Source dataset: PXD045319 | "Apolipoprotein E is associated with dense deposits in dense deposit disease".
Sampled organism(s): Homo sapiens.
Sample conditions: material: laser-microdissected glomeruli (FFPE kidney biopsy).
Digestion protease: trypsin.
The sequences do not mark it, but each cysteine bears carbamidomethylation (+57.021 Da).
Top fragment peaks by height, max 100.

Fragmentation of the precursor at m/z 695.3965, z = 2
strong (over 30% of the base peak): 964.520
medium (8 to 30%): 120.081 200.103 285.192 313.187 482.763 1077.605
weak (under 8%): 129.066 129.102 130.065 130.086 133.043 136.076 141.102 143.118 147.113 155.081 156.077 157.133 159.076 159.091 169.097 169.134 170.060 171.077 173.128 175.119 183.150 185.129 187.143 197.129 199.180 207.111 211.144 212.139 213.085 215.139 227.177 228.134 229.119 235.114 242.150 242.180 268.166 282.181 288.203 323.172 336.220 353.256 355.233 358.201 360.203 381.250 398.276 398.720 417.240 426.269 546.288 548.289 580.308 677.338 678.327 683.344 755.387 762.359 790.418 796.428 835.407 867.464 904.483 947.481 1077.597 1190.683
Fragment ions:
b2 129.066
internal PA-28 141.102
internal AL-28 157.133
internal PA 169.097
y1 175.119
internal LP-28 183.150
internal AL 185.129
internal LL-28 199.180
b3 200.103
internal LP 211.144
internal LL 227.177
internal GAL 242.150
internal LPA 282.181
a4 285.192
y2 288.203
b4 313.187
internal GALL 355.233
a5 398.276
y6^2 398.720
y3 417.240
b5 426.269
y8^2 482.763
y4 546.288
y5 683.344
y6 796.428
y7 867.464
y8-17 947.481
y8 964.520
y9 1077.605
y10 1190.683
Interpretation: AGALLPAIHEQ(+0.98)LR 0.99
Mods: deamidation on Q11; Mass error: +0.6 ppm; Explained intensity: 70%; Cleavages seen: 11 of 12; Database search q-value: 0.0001; Source protein: Laminin subunit alpha-5 (LAMA5, O15230); Protein's organism: Homo sapiens; Measured neutral mass: 1388.778 Da; Residues the ladder does not order: A1-G2